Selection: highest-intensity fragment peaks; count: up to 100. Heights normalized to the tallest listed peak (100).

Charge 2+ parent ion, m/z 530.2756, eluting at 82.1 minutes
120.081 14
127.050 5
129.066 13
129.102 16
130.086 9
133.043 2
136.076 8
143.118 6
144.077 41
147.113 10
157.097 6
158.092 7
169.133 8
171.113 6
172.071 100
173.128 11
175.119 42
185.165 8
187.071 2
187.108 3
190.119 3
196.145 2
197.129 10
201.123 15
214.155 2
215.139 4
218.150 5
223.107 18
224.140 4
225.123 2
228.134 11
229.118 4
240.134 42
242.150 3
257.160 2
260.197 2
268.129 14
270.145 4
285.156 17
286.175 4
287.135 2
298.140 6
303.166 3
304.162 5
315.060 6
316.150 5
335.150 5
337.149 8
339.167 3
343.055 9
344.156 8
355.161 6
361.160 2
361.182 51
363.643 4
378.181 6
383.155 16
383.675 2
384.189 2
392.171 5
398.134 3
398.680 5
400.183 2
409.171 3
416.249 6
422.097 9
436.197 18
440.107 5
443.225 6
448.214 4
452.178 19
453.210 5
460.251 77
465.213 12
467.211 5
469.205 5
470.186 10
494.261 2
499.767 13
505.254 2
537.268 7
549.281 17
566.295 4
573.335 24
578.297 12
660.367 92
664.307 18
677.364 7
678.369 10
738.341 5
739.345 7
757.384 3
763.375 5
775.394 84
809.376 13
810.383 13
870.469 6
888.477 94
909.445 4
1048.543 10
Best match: [Carbamyl]-QLDSIVGER [80%]
Fragment annotation: 129.102 [internal VG-28] | 144.077 [a1] | 157.097 [internal VG] | 158.092 [y1-17] | 172.071 [b1] | 173.128 [internal SI-28] | 175.119 [y1] | 187.071 [internal GE] | 201.123 [internal SI] | 229.118 [internal LD] | 257.160 [a2] | 268.129 [b2-17] | 285.156 [b2] | 287.135 [y2-17] | 298.140 [internal LDS-18] | 304.162 [y2] | 316.150 [internal LDS] | 344.156 [y3-17] | 361.182 [y3] | 383.155 [b3-17] | 400.183 [b3] | 443.225 [y4-17] | 460.251 [y4] | 469.205 [b4-18] | 470.186 [b4-17] | 573.335 [y5] | 660.367 [y6] | 757.384 [y7-18] | 775.394 [y7] | 870.469 [y8-18] | 888.477 [y8]

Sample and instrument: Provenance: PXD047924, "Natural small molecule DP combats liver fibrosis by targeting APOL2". Taxon: Homo sapiens. Protein cleavage by trypsin. Instrument: Q Exactive (fragmentation by HCD).